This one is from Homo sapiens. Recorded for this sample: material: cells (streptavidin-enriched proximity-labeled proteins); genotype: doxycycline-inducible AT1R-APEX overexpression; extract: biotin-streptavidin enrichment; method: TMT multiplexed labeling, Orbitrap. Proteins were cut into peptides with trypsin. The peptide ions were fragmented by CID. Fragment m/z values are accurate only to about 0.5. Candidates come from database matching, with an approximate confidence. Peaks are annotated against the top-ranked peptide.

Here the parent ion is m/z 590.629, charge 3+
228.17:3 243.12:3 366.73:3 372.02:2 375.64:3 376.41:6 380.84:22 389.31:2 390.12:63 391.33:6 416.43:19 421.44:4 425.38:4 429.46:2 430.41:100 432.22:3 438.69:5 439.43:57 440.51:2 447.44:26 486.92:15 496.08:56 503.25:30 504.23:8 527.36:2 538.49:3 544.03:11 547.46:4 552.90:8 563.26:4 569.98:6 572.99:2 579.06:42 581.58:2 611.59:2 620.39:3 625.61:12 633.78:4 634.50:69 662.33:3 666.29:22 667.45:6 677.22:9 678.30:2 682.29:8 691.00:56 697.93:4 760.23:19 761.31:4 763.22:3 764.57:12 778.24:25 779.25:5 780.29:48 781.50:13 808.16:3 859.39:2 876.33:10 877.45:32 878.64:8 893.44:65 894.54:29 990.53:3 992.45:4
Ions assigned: 243.12 [y2] | 390.12 [y3] | 430.41 [b6-H2O++] | 432.22 [b2] | 439.43 [b6++] | 447.44 [y7++] | 486.92 [b7-H2O++] | 496.08 [b7++] | 503.25 [y4] | 504.23 [y4 isotope] | 544.03 [b8-H2O++] | 547.46 [y9++] | 552.90 [b8++] | 563.26 [b3] | 634.50 [b9++] | 666.29 [y5] | 667.45 [y5 isotope] | 677.22 [b4] | 678.30 [b4 isotope] | 691.00 [b10++] | 760.23 [b5-H2O] | 764.57 [b11++] | 778.24 [b5] | 779.25 [b5 isotope] | 780.29 [y6] | 859.39 [b6-H2O] | 877.45 [b6] | 878.64 [b6 isotope] | 893.44 [y7] | 894.54 [y7 isotope] | 990.53 [b7] | 992.45 [y8]
Possible peptides: {"(tmt)-SDMNTVLNYIFSH": "high"}
Modified residues: a TMT 6/10/11-plex tag on the N-terminus
Formula: C76[13C]4H121N18[15N]O24S
Backbone bonds with an ion: 10 of 12
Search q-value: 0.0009
Protein: Acetyl-CoA carboxylase 1 (ACACA, Q13085)
Species: Homo sapiens
Peptide ends: one end was not made by the enzyme
Order not fixed by the main ion series: S1-D2, S12-H13